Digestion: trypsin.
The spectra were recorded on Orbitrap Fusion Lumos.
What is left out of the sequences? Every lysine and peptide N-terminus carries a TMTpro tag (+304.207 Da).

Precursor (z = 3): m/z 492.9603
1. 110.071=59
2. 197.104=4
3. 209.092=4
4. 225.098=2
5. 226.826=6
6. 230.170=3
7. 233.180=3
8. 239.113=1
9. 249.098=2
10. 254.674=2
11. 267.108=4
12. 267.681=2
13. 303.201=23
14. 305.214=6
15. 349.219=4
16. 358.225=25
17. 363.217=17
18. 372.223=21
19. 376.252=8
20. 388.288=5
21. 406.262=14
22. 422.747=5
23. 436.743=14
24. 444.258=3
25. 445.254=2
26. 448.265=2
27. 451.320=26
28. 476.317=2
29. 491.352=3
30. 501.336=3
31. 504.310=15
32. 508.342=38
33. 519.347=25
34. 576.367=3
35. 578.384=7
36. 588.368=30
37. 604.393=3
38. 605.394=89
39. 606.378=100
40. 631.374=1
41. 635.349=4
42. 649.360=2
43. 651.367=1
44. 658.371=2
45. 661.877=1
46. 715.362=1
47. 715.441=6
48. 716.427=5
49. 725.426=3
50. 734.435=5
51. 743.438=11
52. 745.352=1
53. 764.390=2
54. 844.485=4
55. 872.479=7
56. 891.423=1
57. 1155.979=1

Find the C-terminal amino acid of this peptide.
Lysine, written K.

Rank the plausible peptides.
1. TLSHEPGK | very high, 99%

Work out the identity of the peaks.
110.071,immonium H
197.104,int. SH-CO
225.098,int. SH
239.113,int. HE-CO
249.098,int. HE-H2O
254.674,y2^2
267.108,int. HE
303.201,y3^2
305.214,cleaved tag
363.217,b4-H2O^2
372.223,b4^2
406.262,b1
436.743,b5^2
451.320,y1
491.352,a2
501.336,b2-H2O
508.342,y2
519.347,b2
578.384,a3
588.368,b3-H2O
605.394,y3
606.378,b3
715.441,a4
716.427,y4-H2O
725.426,b4-H2O
734.435,y4
743.438,b4
844.485,a5
872.479,b5

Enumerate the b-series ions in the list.
b1, b2, b3, b4 and b5.

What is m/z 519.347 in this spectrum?
Peak at m/z 519.347, assigned b2: the first 2 residues (TL), charge 1+.

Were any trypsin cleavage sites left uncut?
There are none.